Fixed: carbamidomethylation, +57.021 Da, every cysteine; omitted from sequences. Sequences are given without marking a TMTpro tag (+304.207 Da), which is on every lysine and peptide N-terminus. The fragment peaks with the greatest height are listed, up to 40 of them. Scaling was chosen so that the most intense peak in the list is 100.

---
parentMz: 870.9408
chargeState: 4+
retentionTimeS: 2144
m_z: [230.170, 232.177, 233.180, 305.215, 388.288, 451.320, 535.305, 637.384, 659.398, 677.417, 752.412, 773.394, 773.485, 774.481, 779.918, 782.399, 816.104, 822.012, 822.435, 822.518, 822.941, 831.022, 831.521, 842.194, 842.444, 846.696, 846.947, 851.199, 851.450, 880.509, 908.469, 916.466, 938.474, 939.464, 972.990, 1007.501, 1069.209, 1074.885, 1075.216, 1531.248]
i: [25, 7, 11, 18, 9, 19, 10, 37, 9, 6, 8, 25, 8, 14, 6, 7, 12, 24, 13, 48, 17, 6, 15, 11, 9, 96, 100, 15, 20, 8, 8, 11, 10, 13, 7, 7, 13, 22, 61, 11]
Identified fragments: y1 +K (451.32), y3 +GE (637.38), y4 +D (752.41), y6 +GE (938.47), b2 +TE (535.31), b6 (939.46), y7-98 (1007.50), whole tag (305.22)
Call: TESSTEGKEQEEKS(+79.97)GEDGEK
Probability: 0.75
Other contenders: TESS(+79.97)TEGKEQEEKSGEDGEK (prob. 0.05); TES(+79.97)STEGKEQEEKSGEDGEK (prob. 0.05); another sequence or form (prob. 0.15)
Localization is not certain.
Protein: Matrin-3 (MATR3, P43243); Protein's organism: Homo sapiens

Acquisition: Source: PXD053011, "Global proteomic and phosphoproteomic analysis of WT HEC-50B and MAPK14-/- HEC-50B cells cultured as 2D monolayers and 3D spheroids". Sample species: Homo sapiens. Recorded for this sample: strain: HEC-50B; material: cells; time: 12 days culture; extract: phosphopeptides (Fe-NTA enrichment); mixed conditions: wild type and MAPK14 knockout, 2D monolayer and 3D spheroid; fraction: 3. Peptides were produced with trypsin as the protease. The measurements used Orbitrap Exploris 480 as the mass spectrometer and HCD for fragmentation.